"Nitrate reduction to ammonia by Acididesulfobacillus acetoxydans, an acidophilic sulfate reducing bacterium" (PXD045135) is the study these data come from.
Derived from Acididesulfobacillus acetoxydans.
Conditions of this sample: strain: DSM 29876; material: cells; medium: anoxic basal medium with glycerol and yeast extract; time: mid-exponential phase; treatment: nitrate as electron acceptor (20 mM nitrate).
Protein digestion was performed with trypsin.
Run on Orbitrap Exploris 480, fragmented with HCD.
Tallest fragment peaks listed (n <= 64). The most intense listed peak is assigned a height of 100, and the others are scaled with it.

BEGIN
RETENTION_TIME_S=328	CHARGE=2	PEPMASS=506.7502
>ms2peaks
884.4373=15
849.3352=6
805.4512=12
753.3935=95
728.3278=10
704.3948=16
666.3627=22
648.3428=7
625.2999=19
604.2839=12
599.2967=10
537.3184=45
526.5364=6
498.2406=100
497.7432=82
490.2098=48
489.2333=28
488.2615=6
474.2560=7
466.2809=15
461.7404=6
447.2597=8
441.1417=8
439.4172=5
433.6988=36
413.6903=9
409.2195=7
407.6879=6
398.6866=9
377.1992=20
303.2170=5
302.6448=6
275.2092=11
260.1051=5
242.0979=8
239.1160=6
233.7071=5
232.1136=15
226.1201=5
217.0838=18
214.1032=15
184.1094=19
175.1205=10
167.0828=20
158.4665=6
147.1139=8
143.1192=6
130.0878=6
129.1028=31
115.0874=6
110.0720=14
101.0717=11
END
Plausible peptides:
1. QMSEAYRK (99%)
Modifications: none | Molecular formula: C42H69N13O14S | Error: +5.0 ppm | Explained intensity: 59% | Protein: Isoleucine--tRNA ligase (ileS, A0A8S0W560) | Protein's organism: Acididesulfobacillus acetoxydans
Annotated peaks: 101.0717: a1, 129.1028: y1-H2O, 130.0878: y1-NH3, 147.1139: y1, 217.0838: int SE, 232.1136: a2, 242.0979: b2-H2O, 260.1051: b2, 303.2170: y2, 377.1992: y6++, 433.6988: b7++, 466.2809: y3, 497.7432: p-H2O++, 498.2406: p-NH3++, 537.3184: y4, 666.3627: y5, 753.3935: y6, 884.4373: y7
Probably mixed in: MRSDPQTGSLGDKK, charge 3, m/z 507.26; its peaks: 275.2092: y2, 447.2597: y4, 490.2098: b4, 704.3948: y7, 805.4512: y8